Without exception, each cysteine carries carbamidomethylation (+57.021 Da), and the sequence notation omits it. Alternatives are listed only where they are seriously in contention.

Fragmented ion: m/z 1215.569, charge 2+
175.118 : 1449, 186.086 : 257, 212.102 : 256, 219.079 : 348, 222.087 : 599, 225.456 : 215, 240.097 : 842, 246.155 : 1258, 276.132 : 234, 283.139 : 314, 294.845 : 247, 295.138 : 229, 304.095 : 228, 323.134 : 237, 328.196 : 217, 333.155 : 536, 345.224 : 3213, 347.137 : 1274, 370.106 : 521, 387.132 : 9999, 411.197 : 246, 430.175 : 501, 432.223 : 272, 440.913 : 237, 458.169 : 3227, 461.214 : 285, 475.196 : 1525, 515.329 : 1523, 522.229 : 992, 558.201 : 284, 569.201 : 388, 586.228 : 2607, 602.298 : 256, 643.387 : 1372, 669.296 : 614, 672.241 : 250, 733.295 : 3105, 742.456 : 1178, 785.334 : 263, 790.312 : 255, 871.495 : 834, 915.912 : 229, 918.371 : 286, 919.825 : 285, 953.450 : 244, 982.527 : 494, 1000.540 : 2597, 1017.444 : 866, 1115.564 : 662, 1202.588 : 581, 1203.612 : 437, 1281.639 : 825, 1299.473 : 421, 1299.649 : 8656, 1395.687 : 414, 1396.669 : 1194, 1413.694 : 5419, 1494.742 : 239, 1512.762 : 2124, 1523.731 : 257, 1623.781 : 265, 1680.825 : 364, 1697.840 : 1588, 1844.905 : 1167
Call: [Gln->pyro-Glu]-QQM[Oxidation]AQFGQVNPSDEEVQGIVAR
Posterior probability: 0.99
Runners-up: none in contention
Mods: cyclisation to pyroglutamate on the N-terminus and oxidation on M3
Monoisotopic mass: 2429.1281 Da
Backbone bonds with an ion: 19 of 21
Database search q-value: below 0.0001
Neutral mass: 2429.123 Da
Residues the ladder does not order: Q1-Q2, G18-I19
Peaks accounted for: 175.118 y1 | 186.086 internal-GQ | 212.102 a2 | 219.079 internal-M[Oxidation]A | 222.087 b2-H2O | 240.097 b2 | 246.155 y2 | 276.132 internal-QF | 323.134 b3-CH4SO | 328.196 y3-NH3 | 333.155 internal-QFG | 345.224 y3 | 347.137 internal-QM[Oxidation]A | 370.106 b3-NH3 | 387.132 b3 | 430.175 a4 | 432.223 internal-FGQV | 458.169 b4 | 461.214 internal-QFGQ | 475.196 internal-QM[Oxidation]AQ | 515.329 y5 | 522.229 b5-CH4SO | 558.201 internal-PSDEE | 569.201 b5-NH3 | 586.228 b5 | 643.387 y6 | 669.296 b6-CH4SO | 733.295 b6 | 742.456 y7 | 790.312 b7 | 871.495 y8 | 918.371 b8 | 953.450 b9-CH4SO | 982.527 y9-H2O | 1000.540 y9 | 1017.444 b9 | 1115.564 y10 | 1202.588 y11 | 1281.639 y12-H2O | 1299.649 y12 | 1395.687 y13-H2O | 1396.669 y13-NH3 | 1413.694 y13 | 1494.742 y14-H2O | 1512.762 y14 | 1623.781 y15-NH3 | 1680.825 y16-NH3 | 1697.840 y16 | 1844.905 y17

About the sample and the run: Sample from Flavobacterium johnsoniae UW101. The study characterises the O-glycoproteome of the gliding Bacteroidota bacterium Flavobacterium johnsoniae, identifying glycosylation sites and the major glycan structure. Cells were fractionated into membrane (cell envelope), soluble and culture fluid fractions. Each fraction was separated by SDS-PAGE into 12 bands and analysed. Sample details: strain: UW101; extract: SDS-PAGE gel bands, trypsin digest. The digestion used trypsin. Instrument of acquisition: Orbitrap Fusion Lumos.